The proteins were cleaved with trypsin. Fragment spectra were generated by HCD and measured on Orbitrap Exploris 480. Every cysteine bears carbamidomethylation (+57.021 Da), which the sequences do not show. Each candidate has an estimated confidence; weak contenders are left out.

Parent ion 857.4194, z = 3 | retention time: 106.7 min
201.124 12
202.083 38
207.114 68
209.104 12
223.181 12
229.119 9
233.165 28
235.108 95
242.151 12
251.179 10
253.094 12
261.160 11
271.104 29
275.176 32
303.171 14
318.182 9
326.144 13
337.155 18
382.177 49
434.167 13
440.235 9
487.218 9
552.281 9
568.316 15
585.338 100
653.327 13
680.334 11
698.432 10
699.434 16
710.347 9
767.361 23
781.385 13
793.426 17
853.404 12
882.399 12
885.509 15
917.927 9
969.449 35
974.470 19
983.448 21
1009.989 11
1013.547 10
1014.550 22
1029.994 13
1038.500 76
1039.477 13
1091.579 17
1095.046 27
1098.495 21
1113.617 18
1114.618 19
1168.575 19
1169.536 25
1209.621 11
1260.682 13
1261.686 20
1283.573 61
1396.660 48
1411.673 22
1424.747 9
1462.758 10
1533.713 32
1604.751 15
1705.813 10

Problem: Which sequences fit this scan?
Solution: YAFLGALETAHLNAEGMQSYIDR (prob. 0.99)

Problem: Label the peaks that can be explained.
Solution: {"ID-CO internal": 201.12, "a2": 207.11, "AH internal": 209.10, "ID internal": 229.12, "FL-CO internal": 233.17, "b2": 235.11, "LGA internal": 242.15, "FL internal": 261.16, "FLG internal": 318.18, "b3": 382.18, "b5": 552.28, "y5": 653.33, "y13^2+": 767.36, "y6": 781.39, "y15^2+": 853.40, "y16^2+": 917.93, "y8": 969.45, "y17^2+": 974.47, "y18^2+": 1009.99, "y19-NH3^2+": 1029.99, "y19^2+": 1038.50, "y20^2+": 1095.05, "y9": 1098.50, "y21^2+": 1168.58, "y10": 1169.54, "y11": 1283.57, "y12": 1396.66, "y13": 1533.71, "y14": 1604.75, "y15": 1705.81}

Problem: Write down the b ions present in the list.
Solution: b2, b3 and b5.

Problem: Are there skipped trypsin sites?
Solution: It has none.

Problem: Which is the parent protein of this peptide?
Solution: Lambda-crystallin-like protein (101740023, A0A8R1WNR1), residues 233 to 255.